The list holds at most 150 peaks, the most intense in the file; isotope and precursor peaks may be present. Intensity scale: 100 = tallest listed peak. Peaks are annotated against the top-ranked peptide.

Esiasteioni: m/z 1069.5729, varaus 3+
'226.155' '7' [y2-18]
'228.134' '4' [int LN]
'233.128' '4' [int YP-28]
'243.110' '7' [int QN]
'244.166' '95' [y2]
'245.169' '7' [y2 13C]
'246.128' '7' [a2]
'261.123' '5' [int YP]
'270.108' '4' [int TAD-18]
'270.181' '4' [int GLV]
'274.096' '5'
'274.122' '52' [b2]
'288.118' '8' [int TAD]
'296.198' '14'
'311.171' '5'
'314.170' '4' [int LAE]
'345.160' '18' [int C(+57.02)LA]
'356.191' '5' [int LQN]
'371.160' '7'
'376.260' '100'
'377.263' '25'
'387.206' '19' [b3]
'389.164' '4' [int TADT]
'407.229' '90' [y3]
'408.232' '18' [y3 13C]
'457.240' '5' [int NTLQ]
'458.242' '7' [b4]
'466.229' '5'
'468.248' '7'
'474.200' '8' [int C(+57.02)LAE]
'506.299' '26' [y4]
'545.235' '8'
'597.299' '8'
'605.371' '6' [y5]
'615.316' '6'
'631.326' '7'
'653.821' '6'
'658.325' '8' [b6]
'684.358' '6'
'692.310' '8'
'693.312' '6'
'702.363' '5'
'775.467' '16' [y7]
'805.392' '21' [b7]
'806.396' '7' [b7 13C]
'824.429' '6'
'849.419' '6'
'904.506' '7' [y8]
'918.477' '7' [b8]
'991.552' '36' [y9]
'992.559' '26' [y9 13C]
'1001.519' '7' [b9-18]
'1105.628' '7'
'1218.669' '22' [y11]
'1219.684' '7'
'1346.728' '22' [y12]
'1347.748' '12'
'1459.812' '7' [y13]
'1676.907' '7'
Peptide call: IC(+57.02)LAEAFLTADTILNTLQNISEGLVVYPK
Confidence: very strong
Calculated monoisotopic mass: 3205.6945 Da
Error: +0.8 ppm
Share of listed intensity explained: 69%
Backbone bonds with an ion: 16 of 28
Taxon: Mus musculus

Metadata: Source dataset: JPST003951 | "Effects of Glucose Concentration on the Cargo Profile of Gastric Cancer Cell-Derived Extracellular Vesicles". The sample was taken from Mus musculus. Recorded for this sample: strain: GAN-KP gastric cancer cells; material: extracellular vesicles from conditioned medium. Protein cleavage by trypsin. These spectra were measured on Q Exactive.